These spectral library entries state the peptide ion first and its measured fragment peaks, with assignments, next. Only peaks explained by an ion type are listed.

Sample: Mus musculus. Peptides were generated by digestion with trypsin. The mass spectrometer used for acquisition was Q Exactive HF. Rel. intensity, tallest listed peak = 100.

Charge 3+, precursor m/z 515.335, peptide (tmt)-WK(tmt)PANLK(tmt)
230.170 <100.0%> <cleaved tag>
283.140 <4.9%> <internal PAN>
376.276 <26.5%> <y1>
387.257 <7.4%> <b2 2+>
388.255 <5.9%> <a1>
416.249 <9.8%> <b1>
489.361 <7.1%> <y2>
528.324 <5.0%> <b5 2+>
564.879 <4.0%> <y6 2+>
603.403 <7.0%> <y3>
674.440 <4.5%> <y4>
771.493 <25.4%> <y5>
Match confidence: 99%